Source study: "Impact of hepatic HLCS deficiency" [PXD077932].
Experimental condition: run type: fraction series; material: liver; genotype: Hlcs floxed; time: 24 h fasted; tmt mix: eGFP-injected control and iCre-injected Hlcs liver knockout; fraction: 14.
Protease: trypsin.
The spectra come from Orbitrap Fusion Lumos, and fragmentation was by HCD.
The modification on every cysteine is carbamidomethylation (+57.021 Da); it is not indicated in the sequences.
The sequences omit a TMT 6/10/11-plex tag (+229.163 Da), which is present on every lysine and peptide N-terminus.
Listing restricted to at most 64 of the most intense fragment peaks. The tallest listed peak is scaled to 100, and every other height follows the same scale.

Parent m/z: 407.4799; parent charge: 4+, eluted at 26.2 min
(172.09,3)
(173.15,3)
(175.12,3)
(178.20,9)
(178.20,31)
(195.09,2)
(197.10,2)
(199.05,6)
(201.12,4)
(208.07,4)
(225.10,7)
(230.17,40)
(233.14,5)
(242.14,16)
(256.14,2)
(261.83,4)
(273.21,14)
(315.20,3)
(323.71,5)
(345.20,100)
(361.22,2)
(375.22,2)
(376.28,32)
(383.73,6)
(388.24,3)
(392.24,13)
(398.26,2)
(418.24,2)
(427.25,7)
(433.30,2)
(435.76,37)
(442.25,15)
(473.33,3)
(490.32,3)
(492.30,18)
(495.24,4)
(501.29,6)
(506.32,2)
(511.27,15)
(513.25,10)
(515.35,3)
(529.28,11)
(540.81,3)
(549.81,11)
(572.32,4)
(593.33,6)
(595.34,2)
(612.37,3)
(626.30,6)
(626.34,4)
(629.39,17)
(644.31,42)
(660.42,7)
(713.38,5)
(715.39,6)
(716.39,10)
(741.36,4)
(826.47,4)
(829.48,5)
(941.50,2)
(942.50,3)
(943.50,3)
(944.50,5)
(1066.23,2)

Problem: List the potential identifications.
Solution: DPSDLSHNRK
Match probability: 99%

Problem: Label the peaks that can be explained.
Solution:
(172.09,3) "unassigned"
(173.15,3) "unassigned"
(175.12,3) "unassigned"
(178.20,9) "unassigned"
(178.20,31) "unassigned"
(195.09,2) "unassigned"
(197.10,2) "int. SH-CO"
(199.05,6) "unassigned"
(201.12,4) "int. LS"
(208.07,4) "unassigned"
(225.10,7) "int. SH"
(230.17,40) "intact tag"
(233.14,5) "unassigned"
(242.14,16) "unassigned"
(256.14,2) "unassigned"
(261.83,4) "y4³⁺"
(273.21,14) "unassigned"
(315.20,3) "y3-NH3²⁺"
(323.71,5) "y3²⁺"
(345.20,100) "b1"
(361.22,2) "unassigned"
(375.22,2) "unassigned"
(376.28,32) "y1"
(383.73,6) "y4-NH3²⁺"
(388.24,3) "unassigned"
(392.24,13) "y4²⁺"
(398.26,2) "unassigned"
(418.24,2) "unassigned"
(427.25,7) "y5-NH3²⁺"
(433.30,2) "unassigned"
(435.76,37) "y5²⁺"
(442.25,15) "b2"
(473.33,3) "unassigned"
(490.32,3) "unassigned"
(492.30,18) "y6²⁺"
(495.24,4) "int. SHNR"
(501.29,6) "a3"
(506.32,2) "unassigned"
(511.27,15) "b3-H2O"
(513.25,10) "unassigned"
(515.35,3) "y2-NH3"
(529.28,11) "b3"
(540.81,3) "y7-H2O²⁺"
(549.81,11) "y7²⁺"
(572.32,4) "unassigned"
(593.33,6) "y8²⁺"
(595.34,2) "unassigned"
(612.37,3) "unassigned"
(626.30,6) "b4-H2O"
(626.34,4) "unassigned"
(629.39,17) "y3-NH3"
(644.31,42) "b4"
(660.42,7) "unassigned"
(713.38,5) "unassigned"
(715.39,6) "unassigned"
(716.39,10) "unassigned"
(741.36,4) "unassigned"
(826.47,4) "unassigned"
(829.48,5) "unassigned"
(941.50,2) "unassigned"
(942.50,3) "unassigned"
(943.50,3) "unassigned"
(944.50,5) "unassigned"
(1066.23,2) "unassigned"

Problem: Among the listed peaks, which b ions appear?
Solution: b1, b2, b3 and b4.